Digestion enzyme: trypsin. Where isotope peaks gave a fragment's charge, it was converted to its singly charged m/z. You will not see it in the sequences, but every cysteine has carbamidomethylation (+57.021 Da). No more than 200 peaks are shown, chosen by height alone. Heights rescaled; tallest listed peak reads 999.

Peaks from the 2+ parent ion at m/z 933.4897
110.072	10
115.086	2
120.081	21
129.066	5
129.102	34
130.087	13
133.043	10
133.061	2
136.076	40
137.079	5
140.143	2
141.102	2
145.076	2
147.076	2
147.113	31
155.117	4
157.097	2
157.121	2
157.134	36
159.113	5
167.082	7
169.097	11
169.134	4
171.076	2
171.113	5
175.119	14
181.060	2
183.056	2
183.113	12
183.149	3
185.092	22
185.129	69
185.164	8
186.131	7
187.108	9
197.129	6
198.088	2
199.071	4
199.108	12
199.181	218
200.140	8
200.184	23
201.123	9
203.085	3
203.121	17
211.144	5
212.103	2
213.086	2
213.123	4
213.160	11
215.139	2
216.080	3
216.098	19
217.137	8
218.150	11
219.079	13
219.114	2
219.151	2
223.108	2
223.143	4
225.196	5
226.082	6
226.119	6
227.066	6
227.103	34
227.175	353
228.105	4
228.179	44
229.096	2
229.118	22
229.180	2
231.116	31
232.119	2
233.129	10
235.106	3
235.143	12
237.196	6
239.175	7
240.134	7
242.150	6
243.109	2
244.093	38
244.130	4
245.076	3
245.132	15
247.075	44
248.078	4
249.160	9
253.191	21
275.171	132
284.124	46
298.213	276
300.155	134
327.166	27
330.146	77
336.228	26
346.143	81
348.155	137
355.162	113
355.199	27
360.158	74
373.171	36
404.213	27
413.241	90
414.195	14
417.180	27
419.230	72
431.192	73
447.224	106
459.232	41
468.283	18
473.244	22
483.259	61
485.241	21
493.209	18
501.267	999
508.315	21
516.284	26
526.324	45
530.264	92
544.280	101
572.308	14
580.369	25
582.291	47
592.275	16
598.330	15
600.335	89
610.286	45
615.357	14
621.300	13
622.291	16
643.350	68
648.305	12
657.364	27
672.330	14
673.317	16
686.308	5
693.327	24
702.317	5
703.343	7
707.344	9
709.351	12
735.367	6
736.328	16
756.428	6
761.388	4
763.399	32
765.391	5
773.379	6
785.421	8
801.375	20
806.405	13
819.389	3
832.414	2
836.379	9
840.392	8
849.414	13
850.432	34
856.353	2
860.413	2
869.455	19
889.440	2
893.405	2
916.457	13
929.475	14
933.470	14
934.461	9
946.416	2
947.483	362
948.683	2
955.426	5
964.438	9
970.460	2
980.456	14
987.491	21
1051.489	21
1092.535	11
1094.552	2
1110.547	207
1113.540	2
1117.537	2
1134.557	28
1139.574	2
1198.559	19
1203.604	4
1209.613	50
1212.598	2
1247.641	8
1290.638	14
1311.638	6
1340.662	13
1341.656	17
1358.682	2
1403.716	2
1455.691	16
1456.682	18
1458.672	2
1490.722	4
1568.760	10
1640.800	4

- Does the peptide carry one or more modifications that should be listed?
  Nope.

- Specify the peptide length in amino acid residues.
  17 residues in total.

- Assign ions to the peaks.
  int(GA) = 129.07; y1-H2O = 129.10; y1-NH3 = 130.09; Y immonium = 136.08; Y immonium iso1 = 137.08; y1 = 147.11; int(PS-CO) = 157.10; int(LA-CO) = 157.13; int(PS-H2O) = 167.08; int(VP-CO) = 169.13; int(PS) = 185.09; int(LA) = 185.13; int(LA) iso1 = 186.13; int(VP) = 197.13; int(PE-CO) = 199.11; a2 = 199.18; y2-H2O = 200.14; a2 iso1 = 200.18; y2-NH3 = 201.12; int(MV-CO) = 203.12; y2 = 218.15; int(DM-CO) = 219.08; int(PE) = 227.10; b2 = 227.18; int(PE) iso1 = 228.11; b2 iso1 = 228.18; int(LD) = 229.12; b2 iso2 = 229.18; int(MV) = 231.12; int(MV) iso1 = 232.12; int(DM) = 247.08; int(DM) iso1 = 248.08; y3 = 275.17; int(PEG) = 284.12; b3 = 298.21; int(ALD) = 300.16; int(YPS-H2O) = 330.15; int(DMV) = 346.14; int(YPS) = 348.16; int(PEGA) = 355.16; int(LDM) = 360.16; y4 = 404.21; int(LALD) = 413.24; int(VYPS) = 447.22; y5-H2O = 483.26; y5 = 501.27; b5-H2O = 508.32; b5 = 526.32; int(PSYVP) = 544.28; y6 = 600.34; b6 = 657.36; int(PSYVPE) = 673.32; b7 = 756.43; y7 = 763.40; y8-H2O = 832.41; y8 = 850.43; y9-H2O = 929.48; y9 = 947.48; y10-H2O = 1092.54; y10 = 1110.55; y11 = 1209.61; y12 = 1340.66; y12 iso1 = 1341.66; y13 = 1455.69; y13 iso1 = 1456.68; y14 = 1568.76

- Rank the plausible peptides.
  ILALDMVYPSYVPEGAK (confident, 99%)

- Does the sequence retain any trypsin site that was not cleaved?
  None.

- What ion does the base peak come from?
  At m/z 501.267: y5, corresponding to the last 5 residues (PEGAK), charge 1+.

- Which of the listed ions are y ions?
  y1, y2, y3, y4, y5, y6, y7, y8, y9, y10, y11, y12, y13 and y14.